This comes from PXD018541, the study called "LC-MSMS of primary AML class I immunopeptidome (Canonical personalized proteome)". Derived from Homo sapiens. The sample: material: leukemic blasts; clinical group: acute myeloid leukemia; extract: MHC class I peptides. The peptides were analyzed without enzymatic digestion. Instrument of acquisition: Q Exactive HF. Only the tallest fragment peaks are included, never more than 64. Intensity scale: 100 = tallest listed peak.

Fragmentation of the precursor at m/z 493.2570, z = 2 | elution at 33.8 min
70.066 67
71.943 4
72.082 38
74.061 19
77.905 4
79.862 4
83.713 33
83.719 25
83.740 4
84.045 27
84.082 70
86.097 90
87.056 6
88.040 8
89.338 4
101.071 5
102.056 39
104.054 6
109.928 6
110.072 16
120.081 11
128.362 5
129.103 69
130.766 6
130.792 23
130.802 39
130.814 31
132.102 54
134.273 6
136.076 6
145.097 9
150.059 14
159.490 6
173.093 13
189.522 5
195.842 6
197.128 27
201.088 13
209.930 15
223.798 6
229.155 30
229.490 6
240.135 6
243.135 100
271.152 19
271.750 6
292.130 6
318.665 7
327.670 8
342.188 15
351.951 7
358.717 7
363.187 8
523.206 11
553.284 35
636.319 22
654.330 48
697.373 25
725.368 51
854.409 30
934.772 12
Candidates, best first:
- NRAPNTAEL (confidence 0.99)
Theoretical neutral mass: 984.4989 Da
Share of listed intensity explained: 54%
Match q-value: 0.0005
Neutral mass: 984.499 Da
Order not shown by the fragments: N1-R2, P4-N5
Peak identities:
- 132.102: y1+
- 271.152: b2+
- 342.188: b3+
- 553.284: b5+
- 654.330: b6+
- 327.670: b6++
- 725.368: b7+
- 363.187: b7++
- 854.409: b8+
- 243.135: y2-H2O+
- 636.319: b6-H2O+
- 318.665: b6-H2O++
- 87.056: a1+
- 697.373: a7+
- 145.097: internal TA-CO
- 173.093: internal TA
- 201.088: internal AE
- 70.066: imm P
- 74.061: imm T
- 84.045: imm E-H2O
- 86.097: imm L/I
- 102.056: imm E